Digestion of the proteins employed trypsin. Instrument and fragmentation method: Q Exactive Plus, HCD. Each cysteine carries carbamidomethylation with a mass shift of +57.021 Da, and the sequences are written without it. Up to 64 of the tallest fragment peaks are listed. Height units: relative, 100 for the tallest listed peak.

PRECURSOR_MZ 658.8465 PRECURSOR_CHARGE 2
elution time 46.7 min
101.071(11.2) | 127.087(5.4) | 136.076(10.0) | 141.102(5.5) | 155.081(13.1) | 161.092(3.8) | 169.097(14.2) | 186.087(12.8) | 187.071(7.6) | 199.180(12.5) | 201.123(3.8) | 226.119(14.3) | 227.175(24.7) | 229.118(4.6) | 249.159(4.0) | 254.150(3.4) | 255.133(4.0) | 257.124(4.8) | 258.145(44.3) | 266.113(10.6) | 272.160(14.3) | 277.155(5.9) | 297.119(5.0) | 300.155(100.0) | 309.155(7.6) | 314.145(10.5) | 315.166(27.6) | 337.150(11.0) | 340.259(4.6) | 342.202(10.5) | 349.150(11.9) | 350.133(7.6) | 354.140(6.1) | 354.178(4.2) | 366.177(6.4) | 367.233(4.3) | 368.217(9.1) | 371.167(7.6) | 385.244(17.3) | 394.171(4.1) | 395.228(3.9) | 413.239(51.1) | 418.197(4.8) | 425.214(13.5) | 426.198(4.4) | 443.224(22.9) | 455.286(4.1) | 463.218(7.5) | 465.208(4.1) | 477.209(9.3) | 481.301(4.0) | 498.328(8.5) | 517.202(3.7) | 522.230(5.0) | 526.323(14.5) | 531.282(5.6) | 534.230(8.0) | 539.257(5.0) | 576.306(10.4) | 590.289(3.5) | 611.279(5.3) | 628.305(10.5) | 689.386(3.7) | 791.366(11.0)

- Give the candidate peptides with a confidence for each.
  1. ADILLYGQQGPAA (confidence 0.99)

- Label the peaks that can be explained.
  101.071 → imm. Q
127.087 → int GP-CO
136.076 → imm. Y
141.102 → int PA-CO
155.081 → int GP
161.092 → y2
169.097 → int PA
186.087 → int GQ
187.071 → b2
199.180 → int IL-CO
201.123 → int DI-CO
226.119 → int GPA
227.175 → int IL
229.118 → int DI
249.159 → int LY-CO
257.124 → int QQ
258.145 → y3
272.160 → a3
277.155 → int LY
300.155 → b3
314.145 → int GQQ
315.166 → y4
340.259 → int ILL
342.202 → int DIL
349.150 → int YGQ
354.178 → int QGPA
371.167 → int GQQG
385.244 → a4
395.228 → b4-H2O
413.239 → b4
426.198 → y5-NH3
443.224 → y5
455.286 → int DILL
477.209 → int YGQQ
498.328 → a5
526.323 → b5
611.279 → y7-NH3
628.305 → y7
689.386 → b6
791.366 → y8

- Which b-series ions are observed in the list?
  b2, b3, b4, b5 and b6.

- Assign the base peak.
  The identity of the m/z 300.155 peak is b3: the first 3 residues (ADI), charge 1+.